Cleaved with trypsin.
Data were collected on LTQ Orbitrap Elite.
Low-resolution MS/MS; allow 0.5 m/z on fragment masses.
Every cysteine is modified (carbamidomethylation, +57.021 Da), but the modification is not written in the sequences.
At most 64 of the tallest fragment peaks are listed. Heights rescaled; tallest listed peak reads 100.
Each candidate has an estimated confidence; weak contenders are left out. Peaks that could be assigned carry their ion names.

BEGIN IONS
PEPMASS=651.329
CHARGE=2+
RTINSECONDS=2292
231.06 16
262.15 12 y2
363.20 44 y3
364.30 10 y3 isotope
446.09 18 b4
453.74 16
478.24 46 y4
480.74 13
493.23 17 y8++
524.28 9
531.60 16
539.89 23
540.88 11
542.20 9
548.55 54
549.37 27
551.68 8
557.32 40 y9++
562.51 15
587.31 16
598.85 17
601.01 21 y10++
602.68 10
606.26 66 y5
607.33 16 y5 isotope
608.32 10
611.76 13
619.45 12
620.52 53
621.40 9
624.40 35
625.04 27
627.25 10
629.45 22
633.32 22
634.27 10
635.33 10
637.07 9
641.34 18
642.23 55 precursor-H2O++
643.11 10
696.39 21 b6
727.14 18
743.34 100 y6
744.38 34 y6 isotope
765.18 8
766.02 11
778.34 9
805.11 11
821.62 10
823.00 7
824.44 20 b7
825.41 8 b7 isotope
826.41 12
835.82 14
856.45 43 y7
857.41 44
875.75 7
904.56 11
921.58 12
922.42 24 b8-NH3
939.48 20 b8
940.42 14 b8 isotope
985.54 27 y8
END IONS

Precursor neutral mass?
The expression (m/z − 1.00728) × 2 evaluates to 1300.643 Da.

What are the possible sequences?
TSQELHKDTSR
Confidence: 0.99

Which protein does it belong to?
Folate receptor-like domain-containing protein (LOC476816, A0A8C0MV58), residues 72 to 82; the same sequence is also encoded elsewhere (other genes: 6).

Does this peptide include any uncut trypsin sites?
1: after K7.